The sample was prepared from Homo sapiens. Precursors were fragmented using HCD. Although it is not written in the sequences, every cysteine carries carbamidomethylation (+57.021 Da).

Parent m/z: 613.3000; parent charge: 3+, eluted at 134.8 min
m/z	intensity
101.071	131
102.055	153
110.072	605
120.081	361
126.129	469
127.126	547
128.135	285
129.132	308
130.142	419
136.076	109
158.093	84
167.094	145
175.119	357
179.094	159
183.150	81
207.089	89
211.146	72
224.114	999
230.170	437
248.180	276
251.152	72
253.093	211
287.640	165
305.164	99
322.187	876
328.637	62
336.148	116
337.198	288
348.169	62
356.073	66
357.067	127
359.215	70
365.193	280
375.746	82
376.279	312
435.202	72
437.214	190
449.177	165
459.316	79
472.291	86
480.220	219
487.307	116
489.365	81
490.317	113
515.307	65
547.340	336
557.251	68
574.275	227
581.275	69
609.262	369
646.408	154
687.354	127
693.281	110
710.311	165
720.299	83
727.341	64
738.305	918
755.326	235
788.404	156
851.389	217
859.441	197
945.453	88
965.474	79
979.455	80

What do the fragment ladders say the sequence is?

The precursor m/z of 613.3000 at charge 3+ translates to a neutral mass of 1836.878 Da.

y series, C-terminal residue first, counted from water plus a proton (19.018):
y1 175.119: +156.101 = R
y2 322.187: +147.068 = F
y3 437.214: +115.027 = D
y4 574.275: +137.061 = H
y5 687.354: +113.079 = L/I
y6 788.404: +101.050 = T
y7 859.441: +71.037 = A
Beyond the last y ion, up to the whole peptide (MH+): 978.44 = an open gap

b series, read from the N-terminus, beginning at a proton (1.007):
b ion 365.193: +364.186 = an open gap
b ion 480.220: +115.027 = D
b ion 609.262: +129.042 = E
b ion 738.305: +129.043 = E
b ion 851.389: +113.084 = L/I
b ion 979.455: +128.066 = Q

That gives [364.186 Da]DEELQATLHDFR; these steps do not settle the rest. Each L may be isoleucine.

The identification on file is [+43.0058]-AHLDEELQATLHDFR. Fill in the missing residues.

[+43.0058]-AHL accounts for the 364.186 gap (calc. 364.186).
Whole peptide: calculated 1836.875 Da, measured 1836.878.

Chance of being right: 99%
Peak identities: 101.071 is imm. Q | 102.055 is imm. E | 110.072 is imm. H | 120.081 is imm. F | 158.093 is y(1)-NH3 | 175.119 is y(1) | 224.114 is a(2) | 251.152 is int. HL | 253.093 is int. HD | 287.640 is y(4)²⁺ | 305.164 is y(2)-NH3 | 322.187 is y(2) | 337.198 is a(3) | 365.193 is b(3) | 437.214 is y(3) | 480.220 is b(4) | 557.251 is y(4)-NH3 | 574.275 is y(4) | 609.262 is b(5) | 687.354 is y(5) | 710.311 is a(6) | 720.299 is b(6)-H2O | 738.305 is b(6) | 788.404 is y(6) | 851.389 is b(7) | 859.441 is y(7) | 979.455 is b(8)